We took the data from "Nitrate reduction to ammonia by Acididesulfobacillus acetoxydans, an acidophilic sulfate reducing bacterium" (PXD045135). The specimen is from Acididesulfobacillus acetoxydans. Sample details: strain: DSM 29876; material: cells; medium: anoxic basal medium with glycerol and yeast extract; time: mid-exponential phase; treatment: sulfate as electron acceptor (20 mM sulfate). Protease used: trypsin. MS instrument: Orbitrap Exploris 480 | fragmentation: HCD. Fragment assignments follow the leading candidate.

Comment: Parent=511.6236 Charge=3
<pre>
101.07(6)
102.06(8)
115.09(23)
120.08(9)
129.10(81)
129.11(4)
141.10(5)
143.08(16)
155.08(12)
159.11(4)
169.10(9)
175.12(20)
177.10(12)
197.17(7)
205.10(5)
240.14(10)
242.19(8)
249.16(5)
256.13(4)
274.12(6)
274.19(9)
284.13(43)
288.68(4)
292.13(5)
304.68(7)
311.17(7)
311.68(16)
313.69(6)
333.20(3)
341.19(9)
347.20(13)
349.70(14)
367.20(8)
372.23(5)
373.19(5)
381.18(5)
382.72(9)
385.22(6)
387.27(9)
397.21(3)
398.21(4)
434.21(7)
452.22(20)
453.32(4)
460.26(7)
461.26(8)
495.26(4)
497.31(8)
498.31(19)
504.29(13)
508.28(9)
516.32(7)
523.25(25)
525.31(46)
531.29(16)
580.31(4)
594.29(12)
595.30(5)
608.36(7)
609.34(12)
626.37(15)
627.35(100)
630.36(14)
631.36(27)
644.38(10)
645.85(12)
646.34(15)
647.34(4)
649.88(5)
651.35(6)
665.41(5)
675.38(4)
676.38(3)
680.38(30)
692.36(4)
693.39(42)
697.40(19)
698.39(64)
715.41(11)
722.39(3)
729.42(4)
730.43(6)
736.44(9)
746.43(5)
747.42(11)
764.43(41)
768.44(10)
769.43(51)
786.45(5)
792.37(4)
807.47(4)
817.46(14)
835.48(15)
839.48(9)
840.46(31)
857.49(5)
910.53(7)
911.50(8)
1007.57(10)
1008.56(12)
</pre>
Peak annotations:
175.12  y(1) +R
274.19  y(2) +V
387.27  y(3) +L
516.32  y(4) +E
627.35  y(5) +Q[Ammonia-loss]
698.39  y(6) +A
349.70  y(6)++
769.43  y(7) +A
385.22  y(7)++
840.46  y(8) +A
911.50  y(9) +A
1008.56  y(10) +P
646.34  y(13)++ +PGE
242.19  b(2) +KI
525.31  b(5) +PGE
311.68  b(6)++ +P
693.39  b(7) +A
347.20  b(7)++
764.43  b(8) +A
382.72  b(8)++
835.48  b(9) +A
498.31  y(4)-H2O
609.34  y(5)-H2O
680.38  y(6)-H2O
341.19  y(6)-NH3++
508.28  b(5)-NH3
675.38  b(7)-H2O
676.38  b(7)-NH3
746.43  b(8)-H2O
747.42  b(8)-NH3
817.46  b(9)-H2O
497.31  a(5)
736.44  a(8)
807.47  a(9)
115.09  internal-AA-CO
141.10  internal-PA-CO
143.08  internal-AA
155.08  internal-PG
169.10  internal-PA
240.14  internal-PAA
284.13  internal-PGE
311.17  internal-PAAA
381.18  internal-PGEP
452.22  internal-PGEPA
523.25  internal-PGEPAA
102.06  imm(E)
129.11  imm(R)
Suggested sequence: KIPGEPAAAAQ[Ammonia-loss]ELVR
How sure: 0.70
Other contenders: something unlisted 0.30
Measured neutral mass: 1531.849 Da